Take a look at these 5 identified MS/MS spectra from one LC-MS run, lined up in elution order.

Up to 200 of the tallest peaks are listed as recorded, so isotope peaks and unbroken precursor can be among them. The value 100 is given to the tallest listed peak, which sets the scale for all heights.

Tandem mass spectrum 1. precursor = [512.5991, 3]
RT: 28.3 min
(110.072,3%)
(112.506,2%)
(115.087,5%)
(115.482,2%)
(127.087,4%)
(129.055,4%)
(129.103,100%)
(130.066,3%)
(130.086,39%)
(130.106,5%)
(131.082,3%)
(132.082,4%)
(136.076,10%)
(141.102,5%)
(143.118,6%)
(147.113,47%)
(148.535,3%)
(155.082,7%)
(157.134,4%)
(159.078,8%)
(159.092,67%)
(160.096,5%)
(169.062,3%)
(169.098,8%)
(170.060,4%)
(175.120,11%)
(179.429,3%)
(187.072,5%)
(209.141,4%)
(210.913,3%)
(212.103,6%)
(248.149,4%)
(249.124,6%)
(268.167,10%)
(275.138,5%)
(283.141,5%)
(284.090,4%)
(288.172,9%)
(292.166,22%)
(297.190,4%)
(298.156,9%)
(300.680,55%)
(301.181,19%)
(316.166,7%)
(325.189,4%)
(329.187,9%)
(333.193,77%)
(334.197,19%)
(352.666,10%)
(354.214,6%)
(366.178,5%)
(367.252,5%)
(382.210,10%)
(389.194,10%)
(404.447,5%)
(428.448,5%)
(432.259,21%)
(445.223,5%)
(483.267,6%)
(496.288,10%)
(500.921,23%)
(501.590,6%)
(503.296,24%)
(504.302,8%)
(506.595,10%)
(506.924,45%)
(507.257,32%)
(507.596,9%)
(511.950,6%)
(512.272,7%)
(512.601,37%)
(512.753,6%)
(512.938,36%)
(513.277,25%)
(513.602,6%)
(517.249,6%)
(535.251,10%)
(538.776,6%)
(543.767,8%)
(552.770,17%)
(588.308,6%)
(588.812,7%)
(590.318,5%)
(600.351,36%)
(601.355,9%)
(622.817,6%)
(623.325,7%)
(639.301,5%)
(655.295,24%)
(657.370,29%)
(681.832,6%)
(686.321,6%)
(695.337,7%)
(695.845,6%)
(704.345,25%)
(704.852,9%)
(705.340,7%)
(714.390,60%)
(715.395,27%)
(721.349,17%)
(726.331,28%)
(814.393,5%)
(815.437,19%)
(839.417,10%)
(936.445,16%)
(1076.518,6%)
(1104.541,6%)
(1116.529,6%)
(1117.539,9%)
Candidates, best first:
  KYKEGDTGGPAVWK | 0.99
Elemental formula: C70H106N18O21
Error: -1.6 ppm
Protein match: Interferon regulatory factor 9 (IRF9, Q00978)
Residues: 68-81
Matched peaks: 127.087 = GP-CO internal | 129.103 = y1-H2O | 130.086 = y1-NH3 | 130.106 = y1-H2O M+1 | 136.076 = imm(Y) | 141.102 = PA-CO internal | 147.113 = y1 | 155.082 = GP internal | 159.092 = imm(W) | 160.096 = imm(W) M+1 | 169.062 = EG-H2O internal | 169.098 = PA internal | 187.072 = EG internal | 212.103 = GGP internal | 268.167 = PAV internal | 275.138 = b2-NH3 | 283.141 = GGPA internal | 292.166 = b2 | 300.680 = y5++ | 301.181 = y5++ M+1 | 316.166 = y2-NH3 | 325.189 = GPAV internal | 329.187 = y6++ | 333.193 = y2 | 334.197 = y2 M+1 | 352.666 = b6-NH3++ | 432.259 = y3 | 503.296 = y4 | 504.302 = y4 M+1 | 506.595 = precursor-H2O+++ | 506.924 = precursor-NH3+++ | 507.257 = precursor-NH3+++ M+1 | 507.596 = precursor-NH3+++ M+2 | 512.601 = precursor+++ | 512.938 = precursor+++ M+1 | 513.277 = precursor+++ M+2 | 517.249 = b10++ | 543.767 = b11-H2O++ | 552.770 = b11++ | 588.308 = b5-H2O | 600.351 = y5 | 601.355 = y5 M+1 | 622.817 = y12++ | 657.370 = y6 | 695.337 = b13++ | 695.845 = b13++ M+1 | 704.345 = y13++ | 704.852 = y13++ M+1 | 714.390 = y7 | 715.395 = y7 M+1 | 721.349 = b6 | 815.437 = y8 | 936.445 = b9 | 1104.541 = b11 | 1116.529 = y11

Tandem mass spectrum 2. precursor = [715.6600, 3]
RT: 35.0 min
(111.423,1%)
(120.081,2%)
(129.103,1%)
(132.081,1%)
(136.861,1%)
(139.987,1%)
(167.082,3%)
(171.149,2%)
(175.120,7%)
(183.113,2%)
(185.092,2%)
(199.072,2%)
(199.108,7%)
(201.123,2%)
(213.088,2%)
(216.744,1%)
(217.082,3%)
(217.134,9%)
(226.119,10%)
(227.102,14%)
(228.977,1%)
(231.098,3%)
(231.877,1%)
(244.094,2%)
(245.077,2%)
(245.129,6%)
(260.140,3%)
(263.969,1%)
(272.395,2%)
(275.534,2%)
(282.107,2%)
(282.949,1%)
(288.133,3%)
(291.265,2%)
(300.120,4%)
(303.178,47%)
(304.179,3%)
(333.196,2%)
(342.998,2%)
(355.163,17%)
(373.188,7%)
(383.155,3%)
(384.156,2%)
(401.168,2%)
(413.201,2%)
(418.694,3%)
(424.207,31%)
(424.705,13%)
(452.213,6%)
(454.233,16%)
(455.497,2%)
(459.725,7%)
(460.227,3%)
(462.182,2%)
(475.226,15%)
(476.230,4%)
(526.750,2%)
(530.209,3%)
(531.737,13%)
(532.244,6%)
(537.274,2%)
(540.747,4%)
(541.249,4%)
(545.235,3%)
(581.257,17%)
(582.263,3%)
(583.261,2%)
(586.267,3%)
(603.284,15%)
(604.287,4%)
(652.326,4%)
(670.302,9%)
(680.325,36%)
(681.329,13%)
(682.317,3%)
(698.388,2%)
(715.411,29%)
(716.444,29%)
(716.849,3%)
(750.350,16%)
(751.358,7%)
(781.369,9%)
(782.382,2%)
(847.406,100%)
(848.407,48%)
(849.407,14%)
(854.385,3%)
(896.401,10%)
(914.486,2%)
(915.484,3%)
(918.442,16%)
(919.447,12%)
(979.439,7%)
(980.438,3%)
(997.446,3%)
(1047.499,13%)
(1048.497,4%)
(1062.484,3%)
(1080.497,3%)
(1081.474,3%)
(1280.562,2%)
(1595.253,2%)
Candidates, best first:
  PEPQEVTDTTEAPFQGDQR | 0.99
Elemental formula: C90H137N25O36
Error: -3.6 ppm
Protein match: Interferon regulatory factor 9 (IRF9, Q00978)
Residues: 188-206
Matched peaks: 120.081 = imm(F) | 175.120 = y1 | 183.113 = VT-H2O internal | 199.072 = TD-H2O internal | 199.108 = a2 | 201.123 = VT internal | 213.088 = TE-H2O internal | 217.082 = TD internal | 217.134 = PF-CO internal | 226.119 = PQ internal | 227.102 = b2 | 231.098 = TE internal | 244.094 = DQ internal | 245.129 = PF internal | 303.178 = y2 | 304.179 = y2 M+1 | 355.163 = EPQ internal | 373.188 = PFQ internal | 424.207 = y7++ | 424.705 = y7++ M+1 | 452.213 = b4 | 454.233 = PQEV internal | 459.725 = y8++ | 460.227 = y8++ M+1 | 475.226 = y4 | 476.230 = y4 M+1 | 545.235 = PFQGD internal | 581.257 = b5 | 582.263 = b5 M+1 | 583.261 = b5 M+2 | 603.284 = y5 | 604.287 = y5 M+1 | 652.326 = a6 | 670.302 = PQEVTD internal | 680.325 = b6 | 681.329 = b6 M+1 | 750.350 = y6 | 751.358 = y6 M+1 | 781.369 = b7 | 847.406 = y7 | 848.407 = y7 M+1 | 849.407 = y7 M+2 | 896.401 = b8 | 918.442 = y8 | 919.447 = y8 M+1 | 979.439 = b9-H2O | 980.438 = b9-H2O M+1 | 997.446 = b9 | 1081.474 = b10-NH3 | 1280.562 = b12-H2O

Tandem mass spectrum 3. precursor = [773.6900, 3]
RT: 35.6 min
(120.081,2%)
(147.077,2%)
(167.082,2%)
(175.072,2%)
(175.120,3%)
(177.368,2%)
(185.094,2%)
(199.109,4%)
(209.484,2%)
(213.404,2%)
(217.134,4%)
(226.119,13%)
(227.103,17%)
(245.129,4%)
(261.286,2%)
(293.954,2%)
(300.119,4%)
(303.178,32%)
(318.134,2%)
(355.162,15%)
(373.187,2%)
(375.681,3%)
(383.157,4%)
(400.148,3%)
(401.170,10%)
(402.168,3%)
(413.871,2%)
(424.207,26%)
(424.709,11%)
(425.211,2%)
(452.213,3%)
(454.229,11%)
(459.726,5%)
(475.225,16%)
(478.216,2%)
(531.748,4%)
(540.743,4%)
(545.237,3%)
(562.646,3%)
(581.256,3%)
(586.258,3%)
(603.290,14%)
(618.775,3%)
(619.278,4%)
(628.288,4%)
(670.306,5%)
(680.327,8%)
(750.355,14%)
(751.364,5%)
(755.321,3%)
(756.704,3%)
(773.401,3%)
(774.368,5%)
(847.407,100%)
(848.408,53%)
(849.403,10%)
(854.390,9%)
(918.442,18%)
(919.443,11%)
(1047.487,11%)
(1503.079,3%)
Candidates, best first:
  SSPEPQEVTDTTEAPFQGDQR | 0.90
Elemental formula: C96H147N27O40
Error: +7.9 ppm
Protein match: Interferon regulatory factor 9 (IRF9, Q00978)
Residues: 186-206
Matched peaks: 120.081 = imm(F) | 147.077 = a2 | 167.082 = SP-H2O internal | 175.072 = b2 | 175.120 = y1 | 185.094 = SP internal | 199.109 = PE-CO internal | 217.134 = PF-CO internal | 226.119 = PQ internal | 227.103 = PE internal | 245.129 = PF internal | 303.178 = y2 | 355.162 = EPQ internal | 373.187 = PFQ internal | 375.681 = y6++ | 383.157 = b4-H2O | 401.170 = b4 | 424.207 = y7++ | 424.709 = y7++ M+1 | 425.211 = y7++ M+2 | 452.213 = PEPQ internal | 454.229 = PQEV internal | 459.726 = y8++ | 475.225 = y4 | 545.237 = PFQGD internal | 581.256 = PEPQE internal | 586.258 = y5-NH3 | 603.290 = y5 | 670.306 = PQEVTD internal | 680.327 = PEPQEV internal | 750.355 = y6 | 751.364 = y6 M+1 | 755.321 = b7 | 847.407 = y7 | 848.408 = y7 M+1 | 854.390 = b8 | 918.442 = y8 | 919.443 = y8 M+1 | 1047.487 = y9

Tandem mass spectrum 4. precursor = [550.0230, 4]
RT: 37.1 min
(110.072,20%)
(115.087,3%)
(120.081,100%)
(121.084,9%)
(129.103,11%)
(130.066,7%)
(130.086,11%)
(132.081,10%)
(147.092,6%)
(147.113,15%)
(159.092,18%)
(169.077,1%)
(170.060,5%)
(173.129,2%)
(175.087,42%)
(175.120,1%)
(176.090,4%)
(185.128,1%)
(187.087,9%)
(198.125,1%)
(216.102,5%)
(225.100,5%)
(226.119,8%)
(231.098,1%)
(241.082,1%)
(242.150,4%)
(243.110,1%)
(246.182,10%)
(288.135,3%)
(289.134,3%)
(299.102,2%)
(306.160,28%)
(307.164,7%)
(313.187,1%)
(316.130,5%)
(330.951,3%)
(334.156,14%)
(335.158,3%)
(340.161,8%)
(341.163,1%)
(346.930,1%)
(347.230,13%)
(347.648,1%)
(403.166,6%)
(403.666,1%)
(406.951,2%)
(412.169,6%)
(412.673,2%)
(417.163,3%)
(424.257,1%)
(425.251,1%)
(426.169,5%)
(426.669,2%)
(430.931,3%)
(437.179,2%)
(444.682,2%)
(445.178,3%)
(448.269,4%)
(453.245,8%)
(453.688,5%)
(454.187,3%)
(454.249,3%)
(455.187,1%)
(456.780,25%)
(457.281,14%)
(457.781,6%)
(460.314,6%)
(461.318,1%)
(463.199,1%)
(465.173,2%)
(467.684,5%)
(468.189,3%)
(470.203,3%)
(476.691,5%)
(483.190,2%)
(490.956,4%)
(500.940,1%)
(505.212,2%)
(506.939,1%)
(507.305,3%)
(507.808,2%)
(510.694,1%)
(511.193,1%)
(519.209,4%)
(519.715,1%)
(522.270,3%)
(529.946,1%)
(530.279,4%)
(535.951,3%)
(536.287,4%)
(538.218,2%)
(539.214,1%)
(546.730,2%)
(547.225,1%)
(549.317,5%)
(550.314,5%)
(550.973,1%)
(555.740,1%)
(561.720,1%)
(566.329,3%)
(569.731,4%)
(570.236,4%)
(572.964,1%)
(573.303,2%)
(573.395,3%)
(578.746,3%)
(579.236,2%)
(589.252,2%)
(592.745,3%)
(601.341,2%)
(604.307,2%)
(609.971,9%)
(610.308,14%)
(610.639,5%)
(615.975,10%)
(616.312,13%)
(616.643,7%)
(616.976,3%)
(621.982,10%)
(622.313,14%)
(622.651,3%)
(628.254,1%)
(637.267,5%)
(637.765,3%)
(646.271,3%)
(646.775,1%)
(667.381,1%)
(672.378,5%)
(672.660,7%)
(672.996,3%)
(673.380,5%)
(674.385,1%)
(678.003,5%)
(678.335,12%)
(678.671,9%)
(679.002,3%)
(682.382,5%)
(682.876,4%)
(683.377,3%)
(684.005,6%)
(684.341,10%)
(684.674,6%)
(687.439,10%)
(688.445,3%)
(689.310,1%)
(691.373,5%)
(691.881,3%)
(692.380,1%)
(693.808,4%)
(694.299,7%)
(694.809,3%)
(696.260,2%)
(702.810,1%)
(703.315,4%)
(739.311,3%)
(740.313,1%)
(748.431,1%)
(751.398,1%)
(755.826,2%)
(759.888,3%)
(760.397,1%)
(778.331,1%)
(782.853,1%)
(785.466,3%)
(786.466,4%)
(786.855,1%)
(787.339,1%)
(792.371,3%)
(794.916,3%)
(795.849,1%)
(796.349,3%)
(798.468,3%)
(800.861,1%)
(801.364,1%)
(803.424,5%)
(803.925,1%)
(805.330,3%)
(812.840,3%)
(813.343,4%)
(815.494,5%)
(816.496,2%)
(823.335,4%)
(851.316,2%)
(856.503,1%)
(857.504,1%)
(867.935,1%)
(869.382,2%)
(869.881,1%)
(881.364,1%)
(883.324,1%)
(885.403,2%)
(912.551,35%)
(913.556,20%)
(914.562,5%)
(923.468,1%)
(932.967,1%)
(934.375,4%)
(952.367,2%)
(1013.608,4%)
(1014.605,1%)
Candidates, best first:
  FWEESHGSSHTPQNLITVK | 0.99
Elemental formula: C98H145N27O31
Error: +1.3 ppm
Protein match: Interferon regulatory factor 9 (IRF9, Q00978)
Residues: 351-369
Matched peaks: 110.072 = imm(H) | 120.081 = imm(F) | 121.084 = imm(F) M+1 | 129.103 = y1-H2O | 130.086 = y1-NH3 | 147.113 = y1 | 159.092 = imm(W) | 198.125 = PQ-CO internal | 225.100 = SH internal | 226.119 = PQ internal | 243.110 = QN internal | 246.182 = y2 | 288.135 = WE-CO internal | 306.160 = a2 | 307.164 = a2 M+1 | 316.130 = WE internal | 334.156 = b2 | 335.158 = b2 M+1 | 340.161 = PQN internal | 341.163 = PQN internal M+1 | 347.230 = y3 | 437.179 = b7++ | 448.269 = y8-NH3++ | 453.245 = PQNL internal | 454.249 = PQNL internal M+1 | 456.780 = y8++ | 457.281 = y8++ M+1 | 457.781 = y8++ M+2 | 460.314 = y4 | 461.318 = y4 M+1 | 463.199 = b3 | 506.939 = y14+++ | 507.305 = y9++ | 507.808 = y9++ M+1 | 535.951 = y15+++ | 536.287 = y15+++ M+1 | 566.329 = PQNLI internal | 573.395 = y5 | 592.745 = b10++ | 621.982 = y17+++ | 622.313 = y17+++ M+1 | 622.651 = y17+++ M+2 | 667.381 = PQNLIT internal | 684.005 = y18+++ | 684.341 = y18+++ M+1 | 684.674 = y18+++ M+2 | 687.439 = y6 | 688.445 = y6 M+1 | 691.373 = y13++ | 691.881 = y13++ M+1 | 692.380 = y13++ M+2 | 751.398 = y14-NH3++ | 755.826 = b13++ | 794.916 = y15-NH3++ | 798.468 = y7-NH3 | 803.424 = y15++ | 803.925 = y15++ M+1 | 812.840 = b14++ | 813.343 = b14++ M+1 | 815.494 = y7 | 816.496 = y7 M+1 | 867.935 = y16++ | 869.382 = b15++ | 869.881 = b15++ M+1 | 912.551 = y8 | 913.556 = y8 M+1 | 914.562 = y8 M+2 | 923.468 = y17-H2O++ | 1013.608 = y9 | 1014.605 = y9 M+1

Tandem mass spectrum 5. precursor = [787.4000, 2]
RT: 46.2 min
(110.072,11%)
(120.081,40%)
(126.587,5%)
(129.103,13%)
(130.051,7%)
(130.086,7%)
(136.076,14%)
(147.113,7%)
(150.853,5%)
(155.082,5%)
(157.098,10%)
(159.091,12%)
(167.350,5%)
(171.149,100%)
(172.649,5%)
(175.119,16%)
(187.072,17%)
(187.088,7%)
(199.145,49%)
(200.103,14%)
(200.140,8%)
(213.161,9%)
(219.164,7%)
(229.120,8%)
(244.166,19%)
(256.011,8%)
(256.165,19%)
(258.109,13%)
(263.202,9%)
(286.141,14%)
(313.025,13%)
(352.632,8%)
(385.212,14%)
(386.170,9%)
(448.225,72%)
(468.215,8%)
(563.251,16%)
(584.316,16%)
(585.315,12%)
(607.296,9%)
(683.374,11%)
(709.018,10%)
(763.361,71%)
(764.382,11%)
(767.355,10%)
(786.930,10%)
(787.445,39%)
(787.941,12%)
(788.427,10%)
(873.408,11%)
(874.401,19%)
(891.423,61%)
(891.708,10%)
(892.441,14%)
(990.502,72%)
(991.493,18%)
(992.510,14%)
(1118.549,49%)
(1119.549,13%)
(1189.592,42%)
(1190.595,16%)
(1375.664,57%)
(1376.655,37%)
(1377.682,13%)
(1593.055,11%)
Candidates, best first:
  VVGEAQVQSLDC(cam)RL | 0.90
Elemental formula: C65H112N20O23S
Error: -4.8 ppm
Protein match: Interferon regulatory factor 9 (IRF9, Q00978)
Residues: 230-243
Matched peaks: 129.103 = VG-CO internal | 157.098 = VG internal | 171.149 = a2 | 187.072 = GE internal | 199.145 = b2 | 200.103 = AQ internal | 229.120 = LD internal | 256.165 = b3 | 258.109 = GEA internal | 286.141 = VGE internal | 385.212 = b4 | 448.225 = y3 | 563.251 = y4 | 683.374 = b7 | 763.361 = y6 | 873.408 = y7-H2O | 874.401 = y7-NH3 | 891.423 = y7 | 990.502 = y8 | 1118.549 = y9 | 1119.549 = y9 M+1 | 1189.592 = y10 | 1190.595 = y10 M+1 | 1375.664 = y12

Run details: Source organism: Homo sapiens. The peptide ions were fragmented by HCD.